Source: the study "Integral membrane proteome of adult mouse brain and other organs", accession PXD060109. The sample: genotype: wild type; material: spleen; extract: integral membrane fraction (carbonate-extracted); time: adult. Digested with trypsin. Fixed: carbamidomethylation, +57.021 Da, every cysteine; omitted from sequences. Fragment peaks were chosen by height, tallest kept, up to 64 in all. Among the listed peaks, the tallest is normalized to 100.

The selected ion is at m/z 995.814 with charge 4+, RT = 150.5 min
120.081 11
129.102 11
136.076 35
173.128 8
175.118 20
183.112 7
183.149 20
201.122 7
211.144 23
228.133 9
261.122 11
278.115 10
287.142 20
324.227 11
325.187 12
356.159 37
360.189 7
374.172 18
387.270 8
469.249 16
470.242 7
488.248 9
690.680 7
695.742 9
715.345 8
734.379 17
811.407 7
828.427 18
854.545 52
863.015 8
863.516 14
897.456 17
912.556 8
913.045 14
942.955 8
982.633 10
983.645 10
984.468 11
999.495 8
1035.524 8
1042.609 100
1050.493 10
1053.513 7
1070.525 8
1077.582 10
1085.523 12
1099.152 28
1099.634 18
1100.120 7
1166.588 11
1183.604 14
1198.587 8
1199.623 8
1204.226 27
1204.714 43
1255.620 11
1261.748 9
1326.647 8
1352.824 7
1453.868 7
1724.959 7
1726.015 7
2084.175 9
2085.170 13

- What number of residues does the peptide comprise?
  Peptide length = 35 residues.

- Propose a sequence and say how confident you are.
  [Acetyl]-MLSLNNLQNIIYNPIIPYVGTITEQLKPGSLIVIR 0.99

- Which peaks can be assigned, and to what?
  y19 2+ at 1042.609, y8 at 854.545, b3-H2O at 356.159, Imm-Y at 136.076, y20 2+ at 1099.152, y22 2+ at 1204.226, internal PI at 211.144, b2 at 287.142, internal PI-CO at 183.149, y1 at 175.118, b7 at 828.427, b3 at 374.172, b4-H2O at 469.249, b10 at 1183.604, y16 2+ isotope at 863.516, internal NPI at 325.187, b10-NH3 at 1166.588, internal PII at 324.227, internal PY at 261.122, y9 isotope at 983.645, y9 at 982.633, internal YN at 278.115, internal LN at 228.133, internal IYNP at 488.248, y16 2+ at 863.015, y3 at 387.270, y17 2+ at 912.556, b9 at 1070.525, b6 at 715.345, internal LS-CO at 173.128, internal LS at 201.122, internal PYV at 360.189, b9-NH3 at 1053.513, y12 at 1352.824, internal LS-H2O at 183.112, b7-NH3 at 811.407, y13 at 1453.868